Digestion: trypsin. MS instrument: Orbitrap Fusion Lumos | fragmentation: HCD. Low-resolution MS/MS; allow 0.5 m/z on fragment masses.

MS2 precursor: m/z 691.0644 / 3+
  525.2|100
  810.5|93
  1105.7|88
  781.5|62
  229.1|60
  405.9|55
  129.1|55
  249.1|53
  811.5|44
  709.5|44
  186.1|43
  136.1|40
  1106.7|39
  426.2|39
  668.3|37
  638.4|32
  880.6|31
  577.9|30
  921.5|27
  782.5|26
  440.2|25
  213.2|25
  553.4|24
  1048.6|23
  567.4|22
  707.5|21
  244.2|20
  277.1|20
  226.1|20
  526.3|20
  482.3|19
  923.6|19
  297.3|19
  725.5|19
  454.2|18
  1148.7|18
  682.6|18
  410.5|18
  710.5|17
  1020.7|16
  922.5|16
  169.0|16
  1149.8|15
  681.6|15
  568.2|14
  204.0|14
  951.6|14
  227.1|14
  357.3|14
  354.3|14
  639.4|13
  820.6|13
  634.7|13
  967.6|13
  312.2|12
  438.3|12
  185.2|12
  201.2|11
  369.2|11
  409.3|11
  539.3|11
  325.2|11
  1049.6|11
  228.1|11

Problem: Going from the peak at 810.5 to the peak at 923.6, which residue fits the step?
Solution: The interval measures 113.1 and matches leucine or isoleucine (L/I), residue mass 113.1.

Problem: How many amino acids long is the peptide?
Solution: Residues: 19.

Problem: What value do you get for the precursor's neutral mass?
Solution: Neutral mass: 2070.171 Da; formula: (m/z − 1.00728) × 3.

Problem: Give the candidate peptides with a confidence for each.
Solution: {"KVPEAAIPDVQLPEVQLPK": 0.99}

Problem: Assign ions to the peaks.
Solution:
  129.1 y1-H2O
  244.2 y2
  297.3 a3
  325.2 b3
  357.3 y3
  405.9 y7²⁺
  454.2 b4
  525.2 b5
  709.5 b7
  710.5 b7+i
  810.5 y7
  811.5 y7+i
  921.5 b9
  923.6 y8
  1020.7 b10
  1148.7 b11
  1149.8 b11+i

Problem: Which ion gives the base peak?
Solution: Peak m/z 525.2 -> b5: the first 5 residues (KVPEA), charge 1+.